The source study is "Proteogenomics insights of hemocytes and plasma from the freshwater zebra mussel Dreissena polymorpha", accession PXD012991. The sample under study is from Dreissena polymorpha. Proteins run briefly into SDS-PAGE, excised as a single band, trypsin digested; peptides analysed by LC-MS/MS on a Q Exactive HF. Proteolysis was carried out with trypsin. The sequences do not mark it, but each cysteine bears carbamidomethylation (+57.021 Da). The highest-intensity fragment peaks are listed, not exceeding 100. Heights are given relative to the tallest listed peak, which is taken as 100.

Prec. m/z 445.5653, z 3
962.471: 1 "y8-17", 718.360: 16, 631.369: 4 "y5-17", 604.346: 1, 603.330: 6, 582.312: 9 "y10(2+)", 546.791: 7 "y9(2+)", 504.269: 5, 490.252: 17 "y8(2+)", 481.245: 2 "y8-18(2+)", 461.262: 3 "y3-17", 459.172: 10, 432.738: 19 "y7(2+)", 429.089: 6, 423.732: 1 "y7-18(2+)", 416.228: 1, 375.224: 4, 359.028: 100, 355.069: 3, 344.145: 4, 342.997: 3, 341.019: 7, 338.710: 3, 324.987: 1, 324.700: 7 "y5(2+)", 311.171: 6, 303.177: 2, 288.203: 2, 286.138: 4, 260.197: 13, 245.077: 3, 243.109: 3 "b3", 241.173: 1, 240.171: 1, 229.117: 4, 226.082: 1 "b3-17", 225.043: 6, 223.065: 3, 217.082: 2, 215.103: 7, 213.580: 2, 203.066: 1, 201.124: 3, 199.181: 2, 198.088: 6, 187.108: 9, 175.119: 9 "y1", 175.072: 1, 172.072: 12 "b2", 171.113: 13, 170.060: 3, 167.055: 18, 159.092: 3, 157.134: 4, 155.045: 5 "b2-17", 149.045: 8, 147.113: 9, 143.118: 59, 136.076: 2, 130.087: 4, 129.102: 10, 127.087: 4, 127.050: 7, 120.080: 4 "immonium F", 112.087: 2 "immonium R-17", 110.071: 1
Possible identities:
1) GNALDSEGIFRR (0.99)
Formula: C56H91N19O19 | Calculated mass: 1333.6739 Da | Precursor error: +0.2 ppm | Intensity explained: 21% | Bond coverage: 6 of 11 | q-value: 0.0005 | Protein: Rho GTPase-activating protein 1 (DPMN_040948, A0A9D4CYK0) | Position in protein: 323-334 | Organism: Dreissena polymorpha